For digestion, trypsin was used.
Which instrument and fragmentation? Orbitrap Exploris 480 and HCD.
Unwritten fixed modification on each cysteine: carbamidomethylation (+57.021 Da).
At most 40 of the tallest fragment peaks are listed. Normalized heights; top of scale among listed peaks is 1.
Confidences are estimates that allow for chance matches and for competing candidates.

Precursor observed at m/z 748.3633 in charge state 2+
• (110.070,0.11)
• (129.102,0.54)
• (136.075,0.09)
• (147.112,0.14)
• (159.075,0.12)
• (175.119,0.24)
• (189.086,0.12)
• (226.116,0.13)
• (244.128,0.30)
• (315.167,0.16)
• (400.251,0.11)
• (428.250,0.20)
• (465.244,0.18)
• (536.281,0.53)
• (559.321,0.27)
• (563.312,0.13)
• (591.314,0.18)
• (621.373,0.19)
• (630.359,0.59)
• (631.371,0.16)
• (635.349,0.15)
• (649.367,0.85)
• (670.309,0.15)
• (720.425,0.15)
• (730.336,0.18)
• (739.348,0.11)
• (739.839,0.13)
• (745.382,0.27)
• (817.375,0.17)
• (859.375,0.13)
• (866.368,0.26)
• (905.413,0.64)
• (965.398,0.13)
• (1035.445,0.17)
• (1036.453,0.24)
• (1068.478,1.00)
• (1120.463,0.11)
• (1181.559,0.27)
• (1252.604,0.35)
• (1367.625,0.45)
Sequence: KDALYCDAPSSLR [confident]
Monoisotopic mass: 1494.7137 Da
Matched intensity: 52%
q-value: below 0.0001
Measured neutral mass: 1494.712 Da
Identified fragments: 136.075 (Y immonium), 175.119 (y1), 226.116 (b2-H2O), 244.128 (b2), 315.167 (b3), 428.250 (b4), 559.321 (y5), 591.314 (b5), 630.359 (y6), 745.382 (y7), 866.368 (b7), 905.413 (y8), 1068.478 (y9), 1181.559 (y10), 1252.604 (y11), 1367.625 (y12)